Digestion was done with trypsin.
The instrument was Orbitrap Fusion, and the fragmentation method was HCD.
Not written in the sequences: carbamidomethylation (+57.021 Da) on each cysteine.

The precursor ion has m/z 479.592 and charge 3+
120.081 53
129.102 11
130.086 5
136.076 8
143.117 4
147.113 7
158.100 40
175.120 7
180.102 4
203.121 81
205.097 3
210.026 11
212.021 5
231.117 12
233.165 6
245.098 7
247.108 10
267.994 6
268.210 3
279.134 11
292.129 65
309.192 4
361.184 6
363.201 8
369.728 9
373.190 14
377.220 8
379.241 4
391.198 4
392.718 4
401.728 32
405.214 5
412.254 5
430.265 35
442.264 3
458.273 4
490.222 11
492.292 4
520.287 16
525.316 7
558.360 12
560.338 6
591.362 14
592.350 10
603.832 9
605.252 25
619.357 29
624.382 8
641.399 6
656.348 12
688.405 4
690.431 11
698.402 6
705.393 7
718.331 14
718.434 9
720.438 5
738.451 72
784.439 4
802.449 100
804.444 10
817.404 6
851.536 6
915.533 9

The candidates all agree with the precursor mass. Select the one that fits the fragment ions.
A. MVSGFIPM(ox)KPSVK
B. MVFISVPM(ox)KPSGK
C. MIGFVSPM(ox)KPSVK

Answer A: MVSGFIPM(ox)KPSVK. b and y ions matched in the spectrum: 10 for A, 3 for B and 6 for C.

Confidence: confident, 99%
Fragment assignments:
y7	802.45
a2	203.12
y7-CH4SO	738.45
int. SGF	292.13
immonium F	120.08
y4	430.27
y7++	401.73
int. PM(ox)K	373.19
b2	231.12
y5	558.36
int. PM(ox)KPSV	656.35
y1-H2O	129.10
y7-CH4SO++	369.73
y11++	603.83
y8	915.53
int. PM(ox)	245.10
y1	147.11
y6	705.39
y8-CH4SO	851.54
y6-CH4SO	641.40
y1-NH3	130.09
int. SGFI	405.21
y4-H2O	412.25
y7-H2O	784.44
y8++	458.27
int. VSGF	391.20
int. GF	205.10